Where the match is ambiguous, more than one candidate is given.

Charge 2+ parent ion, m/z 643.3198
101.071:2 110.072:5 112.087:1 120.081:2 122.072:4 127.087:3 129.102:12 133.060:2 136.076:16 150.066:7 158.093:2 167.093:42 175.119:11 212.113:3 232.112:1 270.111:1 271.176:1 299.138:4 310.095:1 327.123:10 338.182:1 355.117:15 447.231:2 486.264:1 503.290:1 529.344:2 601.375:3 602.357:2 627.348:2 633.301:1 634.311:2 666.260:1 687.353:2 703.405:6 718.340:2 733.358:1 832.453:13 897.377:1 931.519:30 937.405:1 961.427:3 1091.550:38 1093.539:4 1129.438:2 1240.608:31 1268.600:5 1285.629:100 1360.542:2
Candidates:
- H(cam)C(cam)VETVNTIR 50%
- (cam)-HC(cam)VETVNTIR 40%
Identified fragments, assuming the first:
110.072,immonium H
112.087,immonium R-NH3
158.093,y1-NH3
167.093,a1
175.119,y1
271.176,y2-NH3
327.123,a2
355.117,b2
486.264,y4-NH3
503.290,y4
602.357,y5
634.311,precursor-H2O 2+
666.260,b5-H2O
703.405,y6
832.453,y7
897.377,b7
931.519,y8
1091.550,y9
1285.629,precursor

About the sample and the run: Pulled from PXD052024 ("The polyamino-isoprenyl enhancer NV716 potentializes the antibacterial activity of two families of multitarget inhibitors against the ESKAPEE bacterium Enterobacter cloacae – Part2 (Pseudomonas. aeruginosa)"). Sample from Pseudomonas aeruginosa BWHPSA046. Conditions of this sample: strain: PAO1; material: total cell lysate; extract: streptavidin enrichment of desthiobiotin-clicked proteins. The protease here was trypsin. Spectra were acquired on Q Exactive Plus. These are deconvoluted peaks, so an ion of higher charge, the precursor included, can appear at its 1+ m/z.